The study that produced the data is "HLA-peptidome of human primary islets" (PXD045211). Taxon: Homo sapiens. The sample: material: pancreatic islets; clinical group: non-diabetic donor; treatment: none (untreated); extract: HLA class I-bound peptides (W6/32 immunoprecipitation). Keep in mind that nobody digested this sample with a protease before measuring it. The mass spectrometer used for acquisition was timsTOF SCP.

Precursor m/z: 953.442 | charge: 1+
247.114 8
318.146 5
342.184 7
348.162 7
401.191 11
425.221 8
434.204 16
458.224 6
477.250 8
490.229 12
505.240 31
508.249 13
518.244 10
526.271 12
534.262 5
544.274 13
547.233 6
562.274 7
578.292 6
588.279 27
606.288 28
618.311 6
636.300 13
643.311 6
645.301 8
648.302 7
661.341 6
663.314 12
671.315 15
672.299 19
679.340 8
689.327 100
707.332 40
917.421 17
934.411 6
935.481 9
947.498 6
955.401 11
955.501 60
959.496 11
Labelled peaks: 247.11 is y2 +PM, 348.16 is y3 +T, 648.30 is y6 +QAT, 434.20 is b4, 505.24 is b5 +A, 606.29 is b6 +T, 707.33 is b7 +T, 588.28 is b6-H2O, 689.33 is b7-H2O, 477.25 is a5, 578.29 is a6, 679.34 is a7
Plausible peptides:
  YAAQATTPM [secure, 99%]
Modified residues: none
Elemental formula: C41H64N10O14S
Calculated monoisotopic mass: 952.4324 Da
Bond coverage: 5 of 8
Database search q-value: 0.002
From protein: RNA-binding protein 14 (RBM14, Q96PK6)
Species: Homo sapiens
Order not shown by the fragments: Y1-A3, P8-M9